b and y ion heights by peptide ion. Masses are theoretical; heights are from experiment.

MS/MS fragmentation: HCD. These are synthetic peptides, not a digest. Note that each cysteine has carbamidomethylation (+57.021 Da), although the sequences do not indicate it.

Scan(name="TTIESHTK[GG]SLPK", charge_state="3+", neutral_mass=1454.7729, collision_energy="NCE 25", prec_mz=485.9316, mz=[203.103, 244.166, 444.282, 462.767, 506.283, 570.804, 606.815, 627.346, 677.870, 686.420, 787.467, 1011.558], intensity=[20, 8, 1, 3, 13, 26, 2, 100, 21, 1, 2, 2], label=["b2", "y2", "y4", "y7++", "y8++", "y9++", "b10++", "y10++", "y11++", "y5", "y6", "y8"])

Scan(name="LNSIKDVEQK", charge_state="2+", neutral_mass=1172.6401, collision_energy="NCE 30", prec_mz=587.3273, mz=[147.113, 228.134, 275.171, 315.166, 404.214, 428.250, 473.764, 503.282, 530.785, 556.345, 618.309, 671.372, 746.404, 899.483, 946.520, 1027.542, 1060.563], intensity=[63, 10, 59, 8, 28, 7, 20, 52, 93, 12, 100, 16, 9, 19, 8, 17, 65], label=["y1", "b2", "y2", "b3", "y3", "b4", "y8++", "y4", "y9++", "b5", "y5", "b6", "y6", "b8", "y8", "b9", "y9"])

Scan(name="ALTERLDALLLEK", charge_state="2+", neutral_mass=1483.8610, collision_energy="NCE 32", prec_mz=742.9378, mz=[147.113, 185.128, 276.155, 389.239, 435.738, 492.280, 502.324, 535.832, 548.822, 571.320, 605.364, 615.408, 650.877, 686.445, 799.431, 801.472, 870.468, 914.556, 983.552, 1096.636, 1209.720, 1300.747, 1338.763], intensity=[41, 5, 42, 39, 9, 14, 15, 6, 9, 4, 2, 3, 4, 11, 35, 3, 33, 2, 86, 100, 52, 3, 38], label=["y1", "b2", "y2", "y3", "b8++", "b9++", "y4", "y9++", "b10++", "b5", "b11++", "y5", "y11++", "y6", "b7", "y7", "b8", "y8", "b9", "b10", "b11", "y11", "b12"])

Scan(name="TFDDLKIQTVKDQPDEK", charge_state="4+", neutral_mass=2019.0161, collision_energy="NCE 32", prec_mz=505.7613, mz=[147.113, 249.123, 276.155, 364.150, 391.182, 430.211, 476.928, 479.177, 479.746, 481.253, 488.235, 514.623, 530.269, 552.965, 591.307, 594.299, 616.294, 640.330, 650.841, 702.872, 714.888, 731.321, 771.430, 815.428, 828.944, 859.416, 886.457, 958.484, 961.499, 1059.532, 1187.590, 1300.674], intensity=[24, 29, 71, 5, 4, 12, 6, 4, 4, 1, 36, 29, 9, 21, 100, 14, 11, 23, 46, 1, 36, 28, 12, 4, 6, 29, 7, 6, 2, 9, 3, 3], label=["y1", "b2", "y2", "b3", "y3", "y7++", "y12+++", "b4", "y8++", "b8++", "y4", "y13+++", "y9++", "y14+++", "y15+++", "y10++", "y5", "y16+++", "y11++", "b12++", "y12++", "y6", "y13++", "b14++", "y14++", "y7", "y15++", "y8", "b8", "y9", "y10", "y11"])

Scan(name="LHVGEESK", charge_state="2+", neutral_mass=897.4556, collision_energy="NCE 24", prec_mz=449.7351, mz=[147.113, 234.145, 251.150, 350.219, 363.187, 393.193, 536.283, 549.251, 648.320, 665.325, 752.357, 785.379], intensity=[8, 10, 91, 19, 10, 93, 6, 38, 100, 8, 6, 5], label=["y1", "y2", "b2", "b3", "y3", "y7++", "b5", "y5", "y6", "b6", "b7", "y7"])

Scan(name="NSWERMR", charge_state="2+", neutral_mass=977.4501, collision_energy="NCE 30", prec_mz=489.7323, mz=[175.119, 202.082, 306.159, 388.162, 389.195, 432.711, 462.261, 591.303, 673.305, 777.382, 804.346], intensity=[100, 45, 32, 13, 31, 63, 37, 10, 39, 16, 55], label=["y1", "b2", "y2", "b3", "y5++", "y6++", "y3", "y4", "b5", "y5", "b6"])

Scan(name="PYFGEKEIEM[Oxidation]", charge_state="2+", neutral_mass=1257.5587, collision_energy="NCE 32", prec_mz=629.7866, mz=[166.053, 261.123, 295.096, 408.192, 426.194, 594.256, 665.317, 722.351, 794.360, 851.393, 964.477, 998.450, 1093.520, 1161.513], intensity=[100, 84, 12, 14, 12, 13, 16, 6, 6, 50, 11, 63, 8, 14], label=["y1", "b2", "y2", "b3", "y7++", "b5", "y5", "b6", "y6", "b7", "b8", "y8", "b9", "y9"])

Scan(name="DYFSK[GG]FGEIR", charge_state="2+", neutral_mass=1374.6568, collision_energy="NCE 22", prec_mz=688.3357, mz=[175.119, 279.098, 288.203, 417.246, 426.166, 432.240, 474.267, 475.756, 513.198, 549.291, 621.336, 630.822, 755.336, 863.473, 902.404, 950.505, 959.426, 1088.468, 1097.574, 1201.552], intensity=[15, 31, 18, 9, 21, 3, 34, 13, 7, 100, 51, 20, 16, 21, 17, 61, 5, 10, 27, 12], label=["y1", "b2", "y2", "y3", "b3", "y6++", "y4", "y7++", "b4", "y8++", "y5", "y9++", "b5", "y6", "b6", "y7", "b7", "b8", "y8", "b9"])

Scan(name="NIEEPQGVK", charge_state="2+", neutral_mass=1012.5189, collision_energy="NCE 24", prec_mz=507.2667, mz=[147.113, 228.134, 303.203, 357.177, 450.245, 486.219, 528.314, 657.357, 786.399], intensity=[2, 33, 3, 6, 6, 3, 16, 15, 100], label=["y1", "b2", "y3", "b3", "y8++", "b4", "y5", "y6", "y7"])

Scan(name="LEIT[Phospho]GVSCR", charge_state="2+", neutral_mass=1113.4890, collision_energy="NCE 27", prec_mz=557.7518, mz=[175.119, 243.134, 335.150, 356.218, 422.182, 436.688, 501.210, 521.250, 578.271, 594.253, 693.322, 759.286, 872.370, 1001.412], intensity=[5, 100, 6, 10, 65, 34, 5, 13, 55, 2, 4, 26, 28, 6], label=["y1", "b2", "y2", "b3", "y3", "y7++", "y8++", "y4", "y5", "b5", "b6", "y6", "y7", "y8"])

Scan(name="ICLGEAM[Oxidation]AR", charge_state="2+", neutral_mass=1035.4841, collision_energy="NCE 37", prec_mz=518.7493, mz=[175.119, 246.156, 274.122, 393.191, 462.207, 464.229, 593.271, 650.293, 763.377, 923.407], intensity=[16, 7, 69, 4, 2, 25, 11, 100, 60, 16], label=["y1", "y2", "b2", "y3", "y8++", "y4", "y5", "y6", "y7", "y8"])

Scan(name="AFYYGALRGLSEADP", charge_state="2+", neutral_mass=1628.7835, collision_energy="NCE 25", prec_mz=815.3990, mz=[116.071, 219.113, 231.098, 302.135, 382.176, 431.177, 518.209, 545.239, 556.798, 602.261, 664.835, 673.298, 700.354, 757.867, 786.382, 844.416, 942.483, 957.500, 999.505, 1028.537, 1085.559, 1112.589, 1199.621, 1248.622, 1328.663, 1399.700, 1411.685, 1514.727], intensity=[100, 40, 61, 6, 48, 3, 6, 6, 2, 4, 4, 8, 4, 16, 4, 10, 25, 9, 4, 7, 29, 36, 12, 15, 13, 25, 6, 44], label=["y1", "b2", "y2", "y3", "b3", "y4", "y5", "b4", "b10++", "b5", "b12++", "b6", "b13++", "b14++", "b7", "y8", "b8", "y9", "b9", "y10", "y11", "b10", "b11", "y12", "b12", "b13", "y13", "b14"])